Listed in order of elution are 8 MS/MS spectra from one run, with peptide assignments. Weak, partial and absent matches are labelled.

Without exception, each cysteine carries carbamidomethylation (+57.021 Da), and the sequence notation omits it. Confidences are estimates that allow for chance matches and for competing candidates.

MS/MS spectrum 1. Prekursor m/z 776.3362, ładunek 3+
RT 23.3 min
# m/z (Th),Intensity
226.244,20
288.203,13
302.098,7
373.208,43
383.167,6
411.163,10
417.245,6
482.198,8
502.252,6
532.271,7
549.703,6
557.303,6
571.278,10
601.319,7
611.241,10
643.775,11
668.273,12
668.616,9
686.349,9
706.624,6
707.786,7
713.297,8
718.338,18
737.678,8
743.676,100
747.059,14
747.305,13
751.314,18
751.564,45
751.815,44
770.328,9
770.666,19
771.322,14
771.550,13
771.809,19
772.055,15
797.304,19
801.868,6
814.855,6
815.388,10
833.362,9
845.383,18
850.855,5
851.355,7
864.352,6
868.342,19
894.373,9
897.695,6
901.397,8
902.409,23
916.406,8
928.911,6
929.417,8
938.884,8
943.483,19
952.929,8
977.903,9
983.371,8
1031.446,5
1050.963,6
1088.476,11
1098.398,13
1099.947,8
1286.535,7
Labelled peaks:
| m/z | ion |
|---|---|
| 373.208 | y(3) |
| 502.252 | y(4) |
| 601.319 | y(5) |
| 845.383 | y(7) |
| 902.409 | y(8) |
| 1031.446 | y(9) |
| 1088.476 | y(10) |
| 1099.947 | y(19)^2 |
| 557.303 | b(5) |
| 686.349 | b(6) |
| 815.388 | b(7) |
| 943.483 | b(8) |
| 713.297 | b(12)^2 |
| 977.903 | b(17)^2 |
| 1286.535 | y(12)-H3PO4 |
| 643.775 | y(12)-H3PO4^2 |
| 1050.963 | y(19)-H3PO4^2 |
| 571.278 | b(10)-H3PO4^2 |
| 814.855 | b(15)-H3PO4^2 |
| 928.911 | b(17)-H3PO4^2 |
| 743.676 | prec-H3PO4^3 |
| 770.328 | prec-H2O^3 |
| 770.666 | prec-NH3^3 |
| 302.098 | GED internal |
| 929.417 | b(17)-H3PO4^2 isotope |
First choice: KSNQVEEKS[Phospho]EGEGEDVEPEK [confident, 99%]
Mods: phosphorylation on S9
Elemental formula: C91H148N25O44P
Share of listed intensity explained: 44%
Bonds covered: 12 of 19

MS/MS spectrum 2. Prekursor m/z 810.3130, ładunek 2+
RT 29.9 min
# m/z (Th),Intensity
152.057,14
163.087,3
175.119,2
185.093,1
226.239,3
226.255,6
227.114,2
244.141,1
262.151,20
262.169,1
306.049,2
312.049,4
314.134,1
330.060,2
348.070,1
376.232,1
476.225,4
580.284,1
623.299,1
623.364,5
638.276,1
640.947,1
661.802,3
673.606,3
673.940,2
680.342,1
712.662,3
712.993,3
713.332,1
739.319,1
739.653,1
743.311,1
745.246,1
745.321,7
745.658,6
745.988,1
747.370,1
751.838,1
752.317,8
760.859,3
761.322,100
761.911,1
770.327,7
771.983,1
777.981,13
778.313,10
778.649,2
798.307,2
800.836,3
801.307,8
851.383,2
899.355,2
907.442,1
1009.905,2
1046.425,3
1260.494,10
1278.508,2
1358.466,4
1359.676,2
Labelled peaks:
| m/z | ion |
|---|---|
| 175.119 | y(1) |
| 262.151 | y(2) |
| 638.276 | y(6) |
| 798.307 | y(7) |
| 899.355 | y(8) |
| 1046.425 | y(9) |
| 244.141 | b(2) |
| 1358.466 | b(11) |
| 1278.508 | y(11)-H3PO4 |
| 227.114 | b(2)-NH3 |
| 476.225 | b(4)-H3PO4 |
| 623.299 | b(5)-H3PO4 |
| 1260.494 | b(11)-H3PO4 |
| 761.322 | prec-H3PO4^2 |
| 801.307 | prec-H2O^2 |
First choice: SRYS[Phospho]FTCSSSDSR [fairly confident, 95%]
Mods: phosphorylation on S4
Elemental formula: C61H95N20O28PS
Share of listed intensity explained: 54%
Bonds covered: 7 of 12

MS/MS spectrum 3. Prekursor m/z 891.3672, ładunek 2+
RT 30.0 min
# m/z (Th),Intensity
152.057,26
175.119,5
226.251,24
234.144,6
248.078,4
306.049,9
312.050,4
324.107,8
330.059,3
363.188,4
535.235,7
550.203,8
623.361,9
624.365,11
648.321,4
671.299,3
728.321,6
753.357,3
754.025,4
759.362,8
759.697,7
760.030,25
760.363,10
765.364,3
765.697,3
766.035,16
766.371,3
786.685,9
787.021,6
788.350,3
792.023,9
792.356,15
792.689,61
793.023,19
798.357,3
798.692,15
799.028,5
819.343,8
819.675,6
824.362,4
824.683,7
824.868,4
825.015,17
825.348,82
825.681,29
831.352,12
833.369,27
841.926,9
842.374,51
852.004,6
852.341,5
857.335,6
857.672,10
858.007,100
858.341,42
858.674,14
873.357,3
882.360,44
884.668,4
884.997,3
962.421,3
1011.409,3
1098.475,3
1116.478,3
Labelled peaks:
| m/z | ion |
|---|---|
| 234.144 | y(2) |
| 363.188 | y(3) |
| 535.235 | y(5) |
| 648.321 | y(6) |
| 1116.478 | y(10) |
| 1098.475 | y(10)-H2O |
| 671.299 | y(13)-H3PO4^2 |
| 728.321 | y(14)-H3PO4^2 |
| 792.356 | b(8)-H3PO4 |
| 842.374 | prec-H3PO4^2 |
| 882.360 | prec-H2O^2 |
First choice: EVNGS[Phospho]VSHDEIGDESK [leaning, 75%]; EVNGSVS[Phospho]HDEIGDESK [doubtful, 20%]
The peaks do not settle the modification site.

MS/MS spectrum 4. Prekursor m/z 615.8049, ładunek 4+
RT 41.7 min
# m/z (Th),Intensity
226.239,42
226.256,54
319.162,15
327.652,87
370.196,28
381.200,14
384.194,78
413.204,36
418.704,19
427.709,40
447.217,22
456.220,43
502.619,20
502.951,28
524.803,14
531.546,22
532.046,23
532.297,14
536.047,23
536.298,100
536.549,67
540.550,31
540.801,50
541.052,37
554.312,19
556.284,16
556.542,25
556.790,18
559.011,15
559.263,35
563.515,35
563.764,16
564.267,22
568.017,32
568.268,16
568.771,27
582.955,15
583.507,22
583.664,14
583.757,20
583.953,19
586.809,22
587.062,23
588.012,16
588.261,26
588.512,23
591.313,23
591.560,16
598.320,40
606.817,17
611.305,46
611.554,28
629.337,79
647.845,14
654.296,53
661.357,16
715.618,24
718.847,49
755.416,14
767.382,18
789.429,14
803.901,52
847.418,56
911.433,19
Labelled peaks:
| m/z | ion |
|---|---|
| 629.337 | y(6) |
| 611.305 | y(11)^2 |
| 718.847 | y(13)^2 |
| 803.901 | y(15)^2 |
| 847.418 | y(16)^2 |
| 381.200 | b(3) |
| 654.296 | b(6) |
| 327.652 | b(6)^2 |
| 767.382 | b(7) |
| 384.194 | b(7)^2 |
| 427.709 | b(8)^2 |
| 911.433 | b(9) |
| 456.220 | b(9)^2 |
| 556.284 | b(11)^2 |
| 418.704 | b(8)-H2O^2 |
| 447.217 | b(9)-H2O^2 |
| 591.313 | prec-H3PO4^4 |
| 611.554 | prec-NH3^4 |
| 556.790 | b(11)^2 isotope |
| 591.560 | prec-H3PO4^4 isotope |
First choice: RSHSGELSGLSQTS[Phospho]PVKPGSVNR [leaning, 75%]; RSHSGELSGLSQT[Phospho]SPVKPGSVNR [doubtful, 10%]; something unlisted [doubtful, 15%]
The peaks do not settle the modification site.

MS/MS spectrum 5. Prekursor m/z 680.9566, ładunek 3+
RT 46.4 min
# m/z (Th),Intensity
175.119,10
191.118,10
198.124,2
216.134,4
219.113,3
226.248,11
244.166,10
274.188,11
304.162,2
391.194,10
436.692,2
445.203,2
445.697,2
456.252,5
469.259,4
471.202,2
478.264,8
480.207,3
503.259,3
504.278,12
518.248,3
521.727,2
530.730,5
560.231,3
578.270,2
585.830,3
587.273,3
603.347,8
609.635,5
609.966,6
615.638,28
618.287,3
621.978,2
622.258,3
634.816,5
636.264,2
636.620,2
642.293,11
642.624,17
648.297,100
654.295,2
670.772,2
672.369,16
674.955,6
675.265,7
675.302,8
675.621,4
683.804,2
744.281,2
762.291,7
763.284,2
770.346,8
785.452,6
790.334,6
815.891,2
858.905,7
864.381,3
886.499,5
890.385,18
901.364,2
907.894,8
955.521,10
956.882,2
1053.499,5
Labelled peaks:
| m/z | ion |
|---|---|
| 175.119 | y(1) |
| 304.162 | y(2) |
| 391.194 | y(3) |
| 504.278 | y(4) |
| 603.347 | y(5) |
| 770.346 | y(6) |
| 683.804 | y(11)^2 |
| 956.882 | y(16)^2 |
| 216.134 | b(2) |
| 445.203 | b(4) |
| 560.231 | b(5) |
| 675.265 | b(6) |
| 762.291 | b(7) |
| 890.385 | b(8) |
| 445.697 | b(8)^2 |
| 636.264 | b(11)^2 |
| 672.369 | y(6)-H3PO4 |
| 785.452 | y(7)-H3PO4 |
| 886.499 | y(8)-H3PO4 |
| 1053.499 | y(9)-H3PO4 |
| 634.816 | y(11)-H3PO4^2 |
| 864.381 | y(15)-H3PO4^2 |
| 907.894 | y(16)-H3PO4^2 |
| 198.124 | b(2)-H2O |
| 744.281 | b(7)-H2O |
| 436.692 | b(8)-H2O^2 |
| 480.207 | b(9)-H3PO4^2 |
| 530.730 | b(10)-H3PO4^2 |
| 587.273 | b(11)-H3PO4^2 |
| 670.772 | b(12)-H3PO4^2 |
| 648.297 | prec-H3PO4^3 |
| 674.955 | prec-H2O^3 |
First choice: KSNDDDSKS[Phospho]TIS[Phospho]VLSER [confident, 98%]
Mods: phosphorylation on S9 and phosphorylation on S12
Elemental formula: C75H131N23O39P2
Share of listed intensity explained: 58%
Bonds covered: 13 of 16

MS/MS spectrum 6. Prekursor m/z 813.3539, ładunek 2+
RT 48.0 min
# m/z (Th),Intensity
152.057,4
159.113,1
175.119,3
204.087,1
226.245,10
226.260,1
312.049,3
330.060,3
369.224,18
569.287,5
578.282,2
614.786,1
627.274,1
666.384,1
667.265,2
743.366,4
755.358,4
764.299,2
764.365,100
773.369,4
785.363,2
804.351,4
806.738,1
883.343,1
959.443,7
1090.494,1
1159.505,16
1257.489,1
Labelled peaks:
| m/z | ion |
|---|---|
| 175.119 | y(1) |
| 369.224 | y(3) |
| 667.265 | y(5) |
| 883.343 | y(7) |
| 627.274 | y(10)^2 |
| 743.366 | b(7) |
| 959.443 | b(9) |
| 1090.494 | b(10) |
| 1257.489 | b(11) |
| 569.287 | y(5)-H3PO4 |
| 785.363 | y(7)-H3PO4 |
| 578.282 | y(10)-H3PO4^2 |
| 1159.505 | b(11)-H3PO4 |
| 159.113 | a(2) |
| 764.365 | prec-H3PO4^2 |
| 804.351 | prec-H2O^2 |
First choice: SVADRVDTDMS[Phospho]PPR [fairly confident, 90%]
Mods: phosphorylation on S11
Elemental formula: C62H105N20O27PS
Share of listed intensity explained: 83%
Bonds covered: 6 of 13

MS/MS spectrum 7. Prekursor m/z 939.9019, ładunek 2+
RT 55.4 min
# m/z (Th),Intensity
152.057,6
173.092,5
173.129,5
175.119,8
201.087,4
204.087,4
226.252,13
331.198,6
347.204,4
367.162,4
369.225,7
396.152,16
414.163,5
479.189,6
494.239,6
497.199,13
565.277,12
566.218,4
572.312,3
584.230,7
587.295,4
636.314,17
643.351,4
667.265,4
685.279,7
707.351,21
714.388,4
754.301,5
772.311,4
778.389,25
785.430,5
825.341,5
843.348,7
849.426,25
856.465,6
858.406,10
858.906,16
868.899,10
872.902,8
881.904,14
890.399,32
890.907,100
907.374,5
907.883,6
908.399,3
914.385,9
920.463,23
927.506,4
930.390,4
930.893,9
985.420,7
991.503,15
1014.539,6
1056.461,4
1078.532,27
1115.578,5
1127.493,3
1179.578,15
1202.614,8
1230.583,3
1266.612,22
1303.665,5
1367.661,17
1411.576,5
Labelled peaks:
| m/z | ion |
|---|---|
| 175.119 | y(1) |
| 347.204 | y(3) |
| 494.239 | y(4) |
| 565.277 | y(5) |
| 636.314 | y(6) |
| 707.351 | y(7) |
| 778.389 | y(8) |
| 849.426 | y(9) |
| 920.463 | y(10) |
| 991.503 | y(11) |
| 1078.532 | y(12) |
| 1179.578 | y(13) |
| 1266.612 | y(14) |
| 1367.661 | y(15) |
| 572.312 | y(6)-CH4SO |
| 643.351 | y(7)-CH4SO |
| 714.388 | y(8)-CH4SO |
| 785.430 | y(9)-CH4SO |
| 856.465 | y(10)-CH4SO |
| 927.506 | y(11)-CH4SO |
| 1014.539 | y(12)-CH4SO |
| 1115.578 | y(13)-CH4SO |
| 1202.614 | y(14)-CH4SO |
| 1303.665 | y(15)-CH4SO |
| 414.163 | b(5)-H3PO4 |
| 890.907 | prec-H3PO4^2 |
| 930.893 | prec-H2O^2 |
| 173.092 | AT internal |
First choice: TS[Phospho]DGATSTSAAAAAAAM[Oxidation]ATR [leaning, 65%]; T[Phospho]SDGATSTSAAAAAAAM[Oxidation]ATR [doubtful, 35%]
The peaks do not settle the modification site.

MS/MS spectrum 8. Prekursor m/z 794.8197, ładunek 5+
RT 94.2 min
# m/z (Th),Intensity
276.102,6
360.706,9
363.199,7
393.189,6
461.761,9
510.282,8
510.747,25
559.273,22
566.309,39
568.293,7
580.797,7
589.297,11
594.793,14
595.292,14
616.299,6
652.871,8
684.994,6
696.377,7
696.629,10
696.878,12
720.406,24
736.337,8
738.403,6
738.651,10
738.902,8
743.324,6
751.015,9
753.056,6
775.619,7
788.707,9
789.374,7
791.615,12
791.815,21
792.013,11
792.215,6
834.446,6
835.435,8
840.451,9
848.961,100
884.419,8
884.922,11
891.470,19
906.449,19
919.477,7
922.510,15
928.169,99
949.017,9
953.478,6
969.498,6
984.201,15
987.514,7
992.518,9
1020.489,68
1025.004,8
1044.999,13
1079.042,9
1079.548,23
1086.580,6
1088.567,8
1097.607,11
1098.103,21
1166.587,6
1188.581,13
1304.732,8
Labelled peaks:
| m/z | ion |
|---|---|
| 1304.732 | y(11) |
| 652.871 | y(11)^2 |
| 848.961 | y(15)^2 |
| 566.309 | y(15)^3 |
| 949.017 | y(17)^2 |
| 1097.607 | y(20)^2 |
| 928.169 | y(25)^3 |
| 984.201 | y(27)^3 |
| 736.337 | b(6) |
| 906.449 | b(8) |
| 1020.489 | b(9) |
| 510.747 | b(9)^2 |
| 559.273 | b(10)^2 |
| 1188.581 | b(11) |
| 594.793 | b(11)^2 |
| 992.518 | b(28)^3 |
| 840.451 | y(15)-NH3^2 |
| 922.510 | b(9)-H3PO4 |
| 461.761 | b(9)-H3PO4^2 |
| 510.282 | b(10)-H3PO4^2 |
| 1079.042 | b(20)-H2O^2 |
| 393.189 | PGTH internal |
| 589.297 | PAYKE internal |
| 595.292 | b(11)^2 isotope |
| 1098.103 | y(20)^2 isotope |
First choice: ARVS[Phospho]LEGLNPAPAYKEPSITVPGTHPIVQHEILNNK [fairly confident, 90%]
Mods: phosphorylation on S4
Elemental formula: C174H282N49O55P
Share of listed intensity explained: 61%
Bonds covered: 10 of 35

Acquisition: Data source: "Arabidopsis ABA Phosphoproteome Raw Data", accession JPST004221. The analysed material came from Arabidopsis thaliana. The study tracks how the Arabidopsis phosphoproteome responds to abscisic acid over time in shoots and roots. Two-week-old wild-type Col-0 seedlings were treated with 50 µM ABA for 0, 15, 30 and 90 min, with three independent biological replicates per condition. Sample conditions: strain: Col-0; genotype: wild type; material: shoot; treatment: abscisic acid (ABA); dose: 50 µM; time: 90 min; extract: phosphopeptide enrichment (HAMMOC). Enzymatic digestion was performed using trypsin. Tandem mass spectra were obtained on Q Exactive by means of HCD fragmentation.